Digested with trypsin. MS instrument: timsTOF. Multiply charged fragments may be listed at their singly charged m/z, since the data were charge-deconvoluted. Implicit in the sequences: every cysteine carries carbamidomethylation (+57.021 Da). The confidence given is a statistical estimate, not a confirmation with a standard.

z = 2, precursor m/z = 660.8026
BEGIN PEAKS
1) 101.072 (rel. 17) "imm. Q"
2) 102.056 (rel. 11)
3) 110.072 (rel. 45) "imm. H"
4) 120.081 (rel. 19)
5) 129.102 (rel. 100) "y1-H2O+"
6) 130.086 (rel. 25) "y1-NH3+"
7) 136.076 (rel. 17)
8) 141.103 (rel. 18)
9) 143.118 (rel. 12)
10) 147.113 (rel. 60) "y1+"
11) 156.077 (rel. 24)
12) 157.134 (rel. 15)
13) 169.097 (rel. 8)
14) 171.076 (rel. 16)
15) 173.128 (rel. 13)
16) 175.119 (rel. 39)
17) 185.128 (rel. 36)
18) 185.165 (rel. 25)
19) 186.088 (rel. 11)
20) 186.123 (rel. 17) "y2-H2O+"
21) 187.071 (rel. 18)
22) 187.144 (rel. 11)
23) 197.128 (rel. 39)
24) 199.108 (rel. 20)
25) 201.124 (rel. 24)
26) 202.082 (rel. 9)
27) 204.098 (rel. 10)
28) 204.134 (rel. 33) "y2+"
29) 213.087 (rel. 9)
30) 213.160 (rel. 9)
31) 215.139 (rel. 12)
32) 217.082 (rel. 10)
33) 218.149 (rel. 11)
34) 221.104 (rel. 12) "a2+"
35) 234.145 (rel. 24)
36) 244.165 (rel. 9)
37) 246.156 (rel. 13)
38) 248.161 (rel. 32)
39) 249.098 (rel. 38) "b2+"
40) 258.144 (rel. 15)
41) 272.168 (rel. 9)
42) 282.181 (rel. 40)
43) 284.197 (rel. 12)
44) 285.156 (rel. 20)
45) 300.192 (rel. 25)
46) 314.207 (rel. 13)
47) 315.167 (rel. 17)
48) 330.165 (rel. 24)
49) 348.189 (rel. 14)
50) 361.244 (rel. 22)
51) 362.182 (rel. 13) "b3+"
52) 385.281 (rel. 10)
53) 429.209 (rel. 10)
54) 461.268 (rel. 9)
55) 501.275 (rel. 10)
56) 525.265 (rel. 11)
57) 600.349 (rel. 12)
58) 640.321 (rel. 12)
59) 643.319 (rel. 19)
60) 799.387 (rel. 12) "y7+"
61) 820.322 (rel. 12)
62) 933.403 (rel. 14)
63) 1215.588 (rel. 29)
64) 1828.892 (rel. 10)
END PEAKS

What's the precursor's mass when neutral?
First m/z − 1.00728, then × 2: 1319.591 Da.

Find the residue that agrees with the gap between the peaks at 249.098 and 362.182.
The gap equals 113.084 and corresponds to leucine or isoleucine (L/I), which has a residue mass of 113.084.

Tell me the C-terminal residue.
Lysine (K)

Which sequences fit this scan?
[-17.0265]-QHICHIQGCGK, 99%